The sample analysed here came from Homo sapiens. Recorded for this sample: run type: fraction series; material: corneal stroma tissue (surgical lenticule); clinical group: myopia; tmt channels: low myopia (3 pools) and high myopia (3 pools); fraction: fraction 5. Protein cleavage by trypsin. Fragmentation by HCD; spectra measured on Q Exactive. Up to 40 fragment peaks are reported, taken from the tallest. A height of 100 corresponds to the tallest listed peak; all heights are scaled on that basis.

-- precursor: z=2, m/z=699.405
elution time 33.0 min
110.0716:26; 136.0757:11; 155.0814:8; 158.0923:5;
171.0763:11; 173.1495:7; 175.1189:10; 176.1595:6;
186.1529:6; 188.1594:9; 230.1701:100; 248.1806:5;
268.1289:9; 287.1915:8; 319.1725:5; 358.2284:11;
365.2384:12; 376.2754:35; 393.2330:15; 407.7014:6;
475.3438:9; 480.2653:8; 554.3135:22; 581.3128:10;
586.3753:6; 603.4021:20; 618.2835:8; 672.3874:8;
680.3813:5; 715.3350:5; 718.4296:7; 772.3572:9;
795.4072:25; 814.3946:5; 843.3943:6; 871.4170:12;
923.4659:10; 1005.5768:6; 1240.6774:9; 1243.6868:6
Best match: [+229.1629]-YSTVDQVK[+229.1629] (prob. 99%)
Modifications: a TMT 6/10/11-plex tag on the N-terminus and a TMT 6/10/11-plex tag on K8
Theoretical neutral mass: 1396.7968 Da
Bonds covered: 7 of 7
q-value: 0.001
Source protein: Ceruloplasmin (CP, P00450)
Location: 880-887
Species: Homo sapiens
Observed mass: 1396.795 Da
Peptide ends: one end was not made by the enzyme
Order not shown by the fragments: none
Assignments: 136.0757 is Y immonium | 230.1701 is whole tag | 365.2384 is a1 | 376.2754 is y1 | 393.2330 is b1 | 475.3438 is y2 | 480.2653 is b2 | 581.3128 is b3 | 586.3753 is y3-NH3 | 603.4021 is y3 | 680.3813 is b4 | 718.4296 is y4 | 795.4072 is b5 | 923.4659 is b6 | 1005.5768 is y7